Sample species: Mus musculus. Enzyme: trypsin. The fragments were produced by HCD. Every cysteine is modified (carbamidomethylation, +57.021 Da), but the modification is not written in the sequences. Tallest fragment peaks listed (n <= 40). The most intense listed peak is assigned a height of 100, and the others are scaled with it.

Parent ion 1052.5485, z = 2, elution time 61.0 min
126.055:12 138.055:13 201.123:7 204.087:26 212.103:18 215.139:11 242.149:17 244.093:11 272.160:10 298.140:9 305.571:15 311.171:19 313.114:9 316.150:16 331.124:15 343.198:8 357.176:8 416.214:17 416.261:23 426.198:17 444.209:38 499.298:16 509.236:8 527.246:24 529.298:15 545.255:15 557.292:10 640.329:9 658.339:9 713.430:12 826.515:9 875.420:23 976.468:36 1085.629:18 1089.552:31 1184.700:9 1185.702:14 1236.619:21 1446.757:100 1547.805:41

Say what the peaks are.
y12	1446.76
y13	1547.81
b5	444.21
y8	976.47
y9	1089.55
y3	416.26
y7	875.42
y10	1236.62
b5-H2O	426.20
y2-H2O	242.15
a5	416.21
b3	316.15
internal SDAG	331.12
a6	529.30
internal IT	215.14
internal DAG	244.09
internal GIT	272.16
b6	557.29
b3-H2O	298.14
b7	658.34
b7-H2O	640.33
internal AGIT	343.20
internal DAGI	357.18
b2	201.12

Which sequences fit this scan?
#1 LSDAGITPLFLTSQEDRQL (0.99)

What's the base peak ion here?
The ion y12 accounts for m/z 1446.757: the last 12 residues (PLFLTSQEDRQL), charge 1+.

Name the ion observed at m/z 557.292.
The ion b6 accounts for m/z 557.292: the first 6 residues (LSDAGI), charge 1+.